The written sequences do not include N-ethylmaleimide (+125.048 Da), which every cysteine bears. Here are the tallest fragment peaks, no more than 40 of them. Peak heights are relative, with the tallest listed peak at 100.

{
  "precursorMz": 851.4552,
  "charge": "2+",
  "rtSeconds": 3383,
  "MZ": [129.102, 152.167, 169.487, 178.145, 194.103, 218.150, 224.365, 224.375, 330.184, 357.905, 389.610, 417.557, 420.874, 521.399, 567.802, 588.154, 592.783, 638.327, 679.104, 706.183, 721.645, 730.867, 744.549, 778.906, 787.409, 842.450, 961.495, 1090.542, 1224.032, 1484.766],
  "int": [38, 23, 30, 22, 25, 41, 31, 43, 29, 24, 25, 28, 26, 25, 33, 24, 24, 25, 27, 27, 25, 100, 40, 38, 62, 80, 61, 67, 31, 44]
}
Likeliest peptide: KIEQLESAKQEAEAK (confidence 90%)
Modified residues: none | Theoretical neutral mass: 1700.8945 Da | Matched intensity: 47% | Bond coverage: 5 of 14 | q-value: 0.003
Annotated peaks:
* 129.102 = y1-H2O
* 218.150 = y2
* 730.867 = y13++
* 778.906 = y14-NH3++
* 787.409 = y14++
* 842.450 = parent-H2O++
* 961.495 = y9
* 1090.542 = y10
* 1484.766 = b13

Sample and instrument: Sample: Drosophila melanogaster. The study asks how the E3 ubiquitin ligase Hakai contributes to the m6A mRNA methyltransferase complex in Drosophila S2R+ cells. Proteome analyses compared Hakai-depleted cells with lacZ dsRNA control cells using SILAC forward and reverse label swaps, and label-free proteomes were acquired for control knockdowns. Conditions of this sample: strain: S2R+; material: cells; genotype: control knockdown (lacZ dsRNA). Proteins were subjected to digestion with trypsin. Instrument: Q Exactive Plus; fragmentation: HCD.